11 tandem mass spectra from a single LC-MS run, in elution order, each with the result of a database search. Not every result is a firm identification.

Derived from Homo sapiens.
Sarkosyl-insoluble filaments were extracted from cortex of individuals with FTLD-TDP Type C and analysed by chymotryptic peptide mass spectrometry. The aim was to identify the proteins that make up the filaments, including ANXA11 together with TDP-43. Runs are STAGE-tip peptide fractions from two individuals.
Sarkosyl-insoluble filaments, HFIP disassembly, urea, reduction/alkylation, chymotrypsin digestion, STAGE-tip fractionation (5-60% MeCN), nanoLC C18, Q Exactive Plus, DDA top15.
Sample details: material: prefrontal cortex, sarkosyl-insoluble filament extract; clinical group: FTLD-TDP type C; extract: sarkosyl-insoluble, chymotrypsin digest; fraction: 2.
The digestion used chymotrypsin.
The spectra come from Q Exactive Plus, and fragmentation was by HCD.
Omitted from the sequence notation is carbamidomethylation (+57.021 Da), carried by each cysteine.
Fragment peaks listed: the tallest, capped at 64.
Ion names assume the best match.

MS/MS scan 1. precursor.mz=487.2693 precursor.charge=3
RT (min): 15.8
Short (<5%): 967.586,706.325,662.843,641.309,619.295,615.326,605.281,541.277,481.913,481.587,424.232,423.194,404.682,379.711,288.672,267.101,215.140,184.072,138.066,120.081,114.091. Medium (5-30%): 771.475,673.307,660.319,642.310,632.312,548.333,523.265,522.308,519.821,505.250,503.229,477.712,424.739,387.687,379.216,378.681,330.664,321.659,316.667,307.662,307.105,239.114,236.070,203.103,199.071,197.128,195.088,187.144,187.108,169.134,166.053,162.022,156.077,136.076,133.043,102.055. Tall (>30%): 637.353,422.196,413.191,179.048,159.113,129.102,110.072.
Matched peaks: 179.048 y1, 236.070 y2, 307.105 y3, 503.229 y5, 522.308 y10 2+, 637.353 y12 2+, 187.108 b2, 159.113 a2, 102.055 Imm-E, 133.043 Imm-C(cam)
Top hit: SVTEGKKKVPVAGC (90%)
PTMs: only the fixed ones
Theoretical neutral mass: 1458.7864 Da
Share of listed intensity explained: 28%
Measured neutral mass: 1458.786 Da
Residues the ladder does not order: S1-V2, T3-E4, G5-V9, P10-V11

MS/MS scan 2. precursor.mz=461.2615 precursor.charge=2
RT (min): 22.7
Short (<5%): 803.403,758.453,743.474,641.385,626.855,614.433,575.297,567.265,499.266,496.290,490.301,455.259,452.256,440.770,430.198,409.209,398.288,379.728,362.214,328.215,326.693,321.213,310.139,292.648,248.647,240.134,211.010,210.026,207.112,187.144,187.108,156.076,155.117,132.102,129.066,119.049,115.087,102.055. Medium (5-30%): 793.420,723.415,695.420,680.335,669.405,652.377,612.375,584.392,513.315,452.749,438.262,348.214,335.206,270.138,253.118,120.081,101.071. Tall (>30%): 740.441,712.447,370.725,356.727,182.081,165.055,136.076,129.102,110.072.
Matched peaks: 182.081 y1, 253.118 y2, 310.139 y3, 409.209 y4, 680.335 y6, 793.420 y7, 398.288 b3, 513.315 b4, 669.405 b6, 335.206 b6 2+, 740.441 b7, 370.725 b7 2+, 496.290 b4-NH3, 248.647 b4-NH3 2+, 652.377 b6-NH3, 326.693 b6-NH3 2+, 723.415 b7-NH3, 362.214 b7-NH3 2+, 712.447 a7, 452.256 p-H2O 2+, 452.749 p-NH3 2+, 101.071 int GA-CO, 129.066 int GA, 136.076 Imm-Y
Top hit: KLRDVGAY (99%)
PTMs: none
Theoretical neutral mass: 920.5080 Da
Share of listed intensity explained: 60%
Measured neutral mass: 920.508 Da
Residues the ladder does not order: none

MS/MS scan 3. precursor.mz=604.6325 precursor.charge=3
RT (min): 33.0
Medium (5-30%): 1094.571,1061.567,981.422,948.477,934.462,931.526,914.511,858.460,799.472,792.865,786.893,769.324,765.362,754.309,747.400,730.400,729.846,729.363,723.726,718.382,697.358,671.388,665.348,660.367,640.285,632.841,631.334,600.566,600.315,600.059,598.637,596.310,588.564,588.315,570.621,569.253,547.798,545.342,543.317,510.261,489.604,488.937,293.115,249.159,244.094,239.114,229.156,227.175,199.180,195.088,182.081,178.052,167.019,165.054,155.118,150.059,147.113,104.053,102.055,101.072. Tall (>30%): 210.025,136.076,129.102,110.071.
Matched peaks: 229.156 y2, 543.317 y5, 671.388 y6, 799.472 y7, 914.511 y8, 665.348 y12 2+, 786.893 y15 2+, 570.621 y16 3+, 239.114 b2, 598.637 p-NH3 3+, 101.072 Imm-Q, 104.053 Imm-M, 110.071 Imm-H
Top hit: THGADVNMADKQGRTPL via the M+1 peak (90%)
PTMs: none
Theoretical neutral mass: 1809.8792 Da
Share of listed intensity explained: 18%
Measured neutral mass: 1810.876 Da (M+1 peak)
Residues the ladder does not order: G3-D5, V6-A9, G13-T15, P16-L17

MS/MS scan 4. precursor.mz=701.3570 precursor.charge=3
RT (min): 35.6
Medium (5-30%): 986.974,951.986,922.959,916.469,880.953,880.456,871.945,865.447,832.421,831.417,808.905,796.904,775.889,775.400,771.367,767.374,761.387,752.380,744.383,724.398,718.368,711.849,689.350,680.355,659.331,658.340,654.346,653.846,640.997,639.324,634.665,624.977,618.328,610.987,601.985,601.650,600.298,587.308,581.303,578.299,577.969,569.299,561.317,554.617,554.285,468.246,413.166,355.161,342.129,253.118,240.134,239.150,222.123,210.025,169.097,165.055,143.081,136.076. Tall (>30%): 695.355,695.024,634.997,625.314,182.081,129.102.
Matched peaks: 182.081 y1, 253.118 y2, 680.355 y6, 659.331 y11 2+, 744.383 y13 2+, 808.905 y14 2+, 865.447 y15 2+, 922.959 y16 2+, 658.340 y17 3+, 711.849 b12 2+, 240.134 b2-H2O, 355.161 b3-H2O, 468.246 b4-H2O, 767.374 b13-H2O 2+, 831.417 b14-H2O 2+, 880.953 b15-H2O 2+, 916.469 b16-H2O 2+, 951.986 b17-H2O 2+, 695.355 p-H2O 3+, 136.076 Imm-Y
Top hit: Q(deam)KDLEGLSQRHEEKVAAY (60%); QKDLEGLSQRHEEKVAAY via the M+1 peak (30%)
Either deamidation, or the instrument picked a heavier isotope.
Measured neutral mass: 2101.049 Da

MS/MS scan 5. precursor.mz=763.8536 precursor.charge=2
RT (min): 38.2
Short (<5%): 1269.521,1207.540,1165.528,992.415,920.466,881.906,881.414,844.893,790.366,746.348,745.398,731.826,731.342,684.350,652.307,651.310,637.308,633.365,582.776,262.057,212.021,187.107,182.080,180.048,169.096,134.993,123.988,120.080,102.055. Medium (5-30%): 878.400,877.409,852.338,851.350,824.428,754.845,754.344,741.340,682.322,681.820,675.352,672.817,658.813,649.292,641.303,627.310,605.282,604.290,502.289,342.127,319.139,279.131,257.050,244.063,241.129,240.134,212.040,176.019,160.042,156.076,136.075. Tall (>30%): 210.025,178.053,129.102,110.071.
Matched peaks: 182.080 y1, 319.139 y2, 675.352 y5, 877.409 y7, 649.292 b5, 851.350 b7, 604.290 b10 2+, 672.817 b11 2+, 241.129 b2-NH3, 754.344 p-H2O 2+, 754.845 p-NH3 2+, 102.055 Imm-E, 110.071 Imm-H, 120.080 Imm-F, 136.075 Imm-Y
Top hit: TREFDSDSLRHY via the M+1 peak (80%)
Measured neutral mass: 1525.693 Da (M+1 peak)

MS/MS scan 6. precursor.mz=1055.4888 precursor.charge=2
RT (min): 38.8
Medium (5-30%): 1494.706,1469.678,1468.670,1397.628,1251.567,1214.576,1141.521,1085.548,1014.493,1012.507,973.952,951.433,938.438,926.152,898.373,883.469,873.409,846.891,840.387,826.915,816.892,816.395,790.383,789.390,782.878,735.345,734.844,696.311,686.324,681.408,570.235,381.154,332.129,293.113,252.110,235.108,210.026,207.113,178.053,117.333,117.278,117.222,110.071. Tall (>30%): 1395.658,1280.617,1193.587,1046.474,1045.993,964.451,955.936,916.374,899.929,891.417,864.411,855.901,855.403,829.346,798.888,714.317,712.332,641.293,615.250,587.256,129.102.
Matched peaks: 641.293 y5, 712.332 y6, 840.387 y7, 1193.587 y10, 1280.617 y11, 1395.658 y12, 1494.706 y13, 816.395 y14 2+, 873.409 y15 2+, 235.108 b2, 615.250 b5, 714.317 b6, 829.346 b7, 916.374 b8, 1141.521 b10, 1397.628 b12, 1468.670 b13, 734.844 b13 2+, 798.888 b14 2+, 864.411 b15 2+, 899.929 b16 2+, 964.451 b17 2+, 293.113 y2-H2O, 951.433 y8-NH3, 696.311 b6-H2O, 898.373 b8-H2O, 1251.567 b11-H2O, 790.383 b14-NH3 2+, 855.403 b15-H2O 2+, 855.901 b15-NH3 2+, 891.417 b16-NH3 2+, 955.936 b17-NH3 2+, 207.113 a2, 587.256 a5, 686.324 a6, 1045.993 p-H2O 2+, 1046.474 p-NH3 2+, 252.110 int NH, 332.129 int MAE, 110.071 Imm-H, 735.345 b13 2+ isotope, 816.892 y14 2+ isotope, 1469.678 b13 isotope
Top hit: SFENHVDSPKQQAKMAEY via the M+1 peak (99%)
PTMs: none
Theoretical neutral mass: 2107.9633 Da
Share of listed intensity explained: 84%
Measured neutral mass: 2108.963 Da (M+1 peak)
Residues the ladder does not order: S1-F2, P9-K10

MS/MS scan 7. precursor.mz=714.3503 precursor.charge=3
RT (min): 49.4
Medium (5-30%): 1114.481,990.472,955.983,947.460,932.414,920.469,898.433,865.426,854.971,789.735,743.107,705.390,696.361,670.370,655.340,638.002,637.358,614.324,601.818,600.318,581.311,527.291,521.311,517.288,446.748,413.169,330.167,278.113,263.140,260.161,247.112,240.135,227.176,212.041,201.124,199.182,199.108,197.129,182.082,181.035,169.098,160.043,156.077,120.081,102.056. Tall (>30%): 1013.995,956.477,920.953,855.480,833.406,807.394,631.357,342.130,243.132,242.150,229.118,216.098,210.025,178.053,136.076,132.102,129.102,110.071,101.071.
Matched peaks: 132.102 y1, 260.161 y2, 278.113 b2, 807.394 b7, 920.469 b8, 517.288 b9 2+, 581.311 b10 2+, 833.406 b15 2+, 242.150 y2-H2O, 243.132 y2-NH3, 330.167 y3-NH3, 932.414 b17-NH3 2+, 101.071 Imm-Q, 136.076 Imm-Y
Top hit: YNKKDSALIQM(ox)ADGNQSQL via the M+1 peak (90%)
PTMs: oxidation on M11
Theoretical neutral mass: 2139.0266 Da
Share of listed intensity explained: 25%
Measured neutral mass: 2140.029 Da (M+1 peak)
Residues the ladder does not order: Y1-N2, K3-A7, M11-N15, Q16-S17

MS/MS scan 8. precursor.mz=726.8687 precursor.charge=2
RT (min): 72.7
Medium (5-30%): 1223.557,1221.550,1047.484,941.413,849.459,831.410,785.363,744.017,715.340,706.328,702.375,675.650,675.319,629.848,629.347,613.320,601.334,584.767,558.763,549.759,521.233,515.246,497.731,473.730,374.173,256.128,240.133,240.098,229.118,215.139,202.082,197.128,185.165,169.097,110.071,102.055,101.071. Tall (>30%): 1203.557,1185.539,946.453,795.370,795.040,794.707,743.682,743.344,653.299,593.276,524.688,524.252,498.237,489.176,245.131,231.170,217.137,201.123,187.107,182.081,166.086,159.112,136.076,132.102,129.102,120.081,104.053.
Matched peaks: 132.102 y1, 231.170 y2, 245.131 b2, 374.173 b3, 601.334 b5, 702.375 b6, 946.453 b8, 473.730 b8 2+, 524.252 b9 2+, 1221.550 b11, 515.246 b9-H2O 2+, 558.763 b10-H2O 2+, 1203.557 b11-H2O, 217.137 a2, 102.055 Imm-E, 104.053 Imm-M
Top hit: MLEKVTEDTSSVL via the M+1 peak (99%)
PTMs: none
Theoretical neutral mass: 1450.7225 Da
Share of listed intensity explained: 30%
Measured neutral mass: 1451.723 Da (M+1 peak)
Residues the ladder does not order: M1-L2, K4-V5, E7-D8

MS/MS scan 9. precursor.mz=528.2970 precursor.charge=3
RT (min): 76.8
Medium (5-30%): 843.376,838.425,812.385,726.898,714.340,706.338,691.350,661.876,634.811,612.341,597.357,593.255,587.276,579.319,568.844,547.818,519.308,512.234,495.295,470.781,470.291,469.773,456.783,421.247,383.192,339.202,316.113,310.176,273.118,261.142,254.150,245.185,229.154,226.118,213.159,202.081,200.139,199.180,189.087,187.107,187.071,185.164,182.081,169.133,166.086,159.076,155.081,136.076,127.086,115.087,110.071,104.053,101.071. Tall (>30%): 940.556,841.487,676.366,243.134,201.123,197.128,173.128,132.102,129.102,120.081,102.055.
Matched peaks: 132.102 y1, 261.142 y2, 841.487 b8, 421.247 b8 2+, 940.556 b9, 470.781 b9 2+, 519.308 b10 2+, 568.844 b11 2+, 597.357 b12 2+, 661.876 b13 2+, 243.134 y2-H2O, 254.150 int PVG, 316.113 int GEE, 383.192 int PVGE, 512.234 int PVGEE, 102.055 Imm-E
Top hit: KRTGAIVDVPVGEEL (99%)
PTMs: none
Theoretical neutral mass: 1581.8726 Da
Share of listed intensity explained: 32%
Measured neutral mass: 1581.869 Da
Residues the ladder does not order: K1-D8

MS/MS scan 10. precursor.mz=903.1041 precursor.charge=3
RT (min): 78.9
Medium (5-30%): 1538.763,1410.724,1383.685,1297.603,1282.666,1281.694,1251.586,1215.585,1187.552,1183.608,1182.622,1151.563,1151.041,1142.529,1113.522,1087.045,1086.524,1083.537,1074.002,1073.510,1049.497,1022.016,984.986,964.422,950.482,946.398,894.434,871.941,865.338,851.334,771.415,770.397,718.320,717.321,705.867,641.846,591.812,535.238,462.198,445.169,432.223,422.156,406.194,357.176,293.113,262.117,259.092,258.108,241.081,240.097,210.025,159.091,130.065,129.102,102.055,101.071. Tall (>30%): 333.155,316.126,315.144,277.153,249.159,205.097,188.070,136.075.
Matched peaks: 205.097 y1, 333.155 y2, 462.198 y3, 1073.510 y9, 871.941 y16 2+, 1022.016 y20 2+, 1086.524 y21 2+, 1151.041 y22 2+, 1215.585 y23 2+, 277.153 b2, 406.194 b3, 535.238 b4, 964.422 b9, 1251.586 b24 2+, 315.144 y2-H2O, 316.126 y2-NH3, 445.169 y3-NH3, 1113.522 y10-NH3, 984.986 y19-NH3 2+, 1142.529 y22-NH3 2+, 946.398 b9-H2O, 249.159 a2, 240.097 int EQ-H2O, 241.081 int EE-H2O, 258.108 int EQ, 259.092 int EE, 293.113 int YE, 357.176 int VEQ, 422.156 int YEE, 101.071 Imm-Q, 102.055 Imm-E, 136.075 Imm-Y, 159.091 Imm-W
Top hit: IYEEEGSGVPGSSRKGNDAIVVEQW via the M+1 peak (90%)
PTMs: none
Theoretical neutral mass: 2705.2933 Da
Share of listed intensity explained: 61%
Measured neutral mass: 2706.290 Da (M+1 peak)
Residues the ladder does not order: I1-Y2, G6-V9, P10-G16, N17-V22

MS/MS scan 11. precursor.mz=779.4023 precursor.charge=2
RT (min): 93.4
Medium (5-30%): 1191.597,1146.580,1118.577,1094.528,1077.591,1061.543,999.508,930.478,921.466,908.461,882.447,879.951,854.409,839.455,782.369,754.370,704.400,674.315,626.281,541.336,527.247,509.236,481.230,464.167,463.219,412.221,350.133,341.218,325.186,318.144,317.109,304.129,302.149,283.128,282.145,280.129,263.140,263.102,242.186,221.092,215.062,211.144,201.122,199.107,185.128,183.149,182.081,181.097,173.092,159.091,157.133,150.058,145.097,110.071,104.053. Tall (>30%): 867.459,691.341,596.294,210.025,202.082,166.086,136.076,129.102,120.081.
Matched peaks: 166.086 y1, 280.129 y2, 691.341 y6, 854.409 y7, 242.186 b2, 541.336 b5, 704.400 b6, 867.459 b7, 1077.591 b9, 263.102 y2-NH3, 350.133 y3-NH3, 674.315 y6-NH3, 325.186 int PIN, 412.221 int PINS, 463.219 int LADY, 120.081 Imm-F, 136.076 Imm-Y
Top hit: IKLADYYPINSNF (99%)
PTMs: none
Theoretical neutral mass: 1556.7875 Da
Share of listed intensity explained: 37%
Measured neutral mass: 1556.790 Da
Residues the ladder does not order: I1-K2, L3-D5, P8-I9, N10-S11